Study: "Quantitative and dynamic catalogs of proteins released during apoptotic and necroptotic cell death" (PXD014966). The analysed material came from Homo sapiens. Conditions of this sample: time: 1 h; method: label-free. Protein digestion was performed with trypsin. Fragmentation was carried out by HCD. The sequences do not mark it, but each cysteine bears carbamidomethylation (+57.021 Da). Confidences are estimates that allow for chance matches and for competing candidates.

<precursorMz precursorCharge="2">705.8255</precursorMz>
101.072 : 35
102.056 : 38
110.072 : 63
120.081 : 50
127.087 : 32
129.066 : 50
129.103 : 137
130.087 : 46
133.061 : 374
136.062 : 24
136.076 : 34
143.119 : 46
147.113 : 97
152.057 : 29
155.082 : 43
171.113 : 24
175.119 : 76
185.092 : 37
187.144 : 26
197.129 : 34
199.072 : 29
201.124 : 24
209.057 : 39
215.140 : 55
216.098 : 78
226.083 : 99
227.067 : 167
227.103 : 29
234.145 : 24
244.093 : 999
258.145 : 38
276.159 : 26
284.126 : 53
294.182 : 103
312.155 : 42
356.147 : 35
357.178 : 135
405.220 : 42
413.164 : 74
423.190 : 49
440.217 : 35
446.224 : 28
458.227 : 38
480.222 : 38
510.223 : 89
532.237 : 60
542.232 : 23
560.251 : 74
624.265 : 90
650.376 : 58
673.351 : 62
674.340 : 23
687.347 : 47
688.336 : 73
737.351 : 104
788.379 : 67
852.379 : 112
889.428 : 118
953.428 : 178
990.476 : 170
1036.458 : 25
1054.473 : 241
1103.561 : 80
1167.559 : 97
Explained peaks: 147.113 (y1), 276.159 (y2), 423.190 (y3), 510.223 (y4), 624.265 (y5), 737.351 (y6), 852.379 (y7), 953.428 (y8), 1054.473 (y9), 1167.559 (y10), 244.093 (b2), 357.178 (b3), 458.227 (b4), 129.103 (y1-H2O), 130.087 (y1-NH3), 258.145 (y2-H2O), 446.224 (y4-CH4SO), 673.351 (y6-CH4SO), 788.379 (y7-CH4SO), 889.428 (y8-CH4SO), 990.476 (y9-CH4SO), 1036.458 (y9-H2O), 1103.561 (y10-CH4SO), 226.083 (b2-H2O), 227.067 (b2-NH3), 440.217 (b4-H2O), 216.098 (a2), 187.144 (internal-LT-CO), 197.129 (internal-LT-H2O), 215.140 (internal-LT), 101.072 (Q immonium), 102.056 (E immonium)
Match: DQLTTDLNSM[Oxidation]EK [0.99]
Error: +1.4 ppm; Cleavages seen: 10 of 11; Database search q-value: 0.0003; Protein: Transforming acidic coiled-coil-containing protein 3 (TACC3, Q9Y6A5); Position in protein: 709-720; Measured neutral mass: 1409.636 Da; Order not shown by the fragments: D1-Q2